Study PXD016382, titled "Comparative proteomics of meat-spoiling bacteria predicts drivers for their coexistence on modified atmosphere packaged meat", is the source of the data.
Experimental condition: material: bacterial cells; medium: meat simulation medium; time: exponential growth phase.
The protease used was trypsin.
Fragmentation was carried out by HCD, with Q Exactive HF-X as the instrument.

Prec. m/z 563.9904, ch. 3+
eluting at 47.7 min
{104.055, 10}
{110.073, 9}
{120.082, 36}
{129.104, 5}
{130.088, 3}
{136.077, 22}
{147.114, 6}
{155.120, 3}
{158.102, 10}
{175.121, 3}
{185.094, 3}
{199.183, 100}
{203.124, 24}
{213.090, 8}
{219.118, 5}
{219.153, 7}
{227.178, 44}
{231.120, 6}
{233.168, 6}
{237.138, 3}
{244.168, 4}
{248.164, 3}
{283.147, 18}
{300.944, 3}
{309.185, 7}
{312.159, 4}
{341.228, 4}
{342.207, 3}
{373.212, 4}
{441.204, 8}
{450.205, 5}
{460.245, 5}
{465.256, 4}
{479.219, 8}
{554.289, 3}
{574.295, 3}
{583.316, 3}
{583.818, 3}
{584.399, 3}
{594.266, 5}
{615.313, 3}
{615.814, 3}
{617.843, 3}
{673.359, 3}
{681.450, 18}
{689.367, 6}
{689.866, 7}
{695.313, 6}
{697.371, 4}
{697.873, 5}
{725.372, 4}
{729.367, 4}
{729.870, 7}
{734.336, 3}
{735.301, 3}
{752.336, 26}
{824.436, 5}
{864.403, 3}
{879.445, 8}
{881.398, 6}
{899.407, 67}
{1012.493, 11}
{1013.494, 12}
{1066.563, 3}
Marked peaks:
* 175.121 = y1
* 584.399 = y5
* 681.450 = y6
* 341.228 = y6++
* 617.843 = y11++
* 213.090 = b2-NH3
* 673.359 = b6-NH3
* 104.055 = imm(M)
* 120.082 = imm(F)
Best candidate: QTLLFSATM(ox)PPAIKR
Conf.: 0.90
Could also be: none
Mods: oxidation on M9 | Calculated monoisotopic mass: 1688.9284 Da | Precursor mass error: +12.4 ppm | Order taken from the database: Q1-L4, F5-M9, P11-K14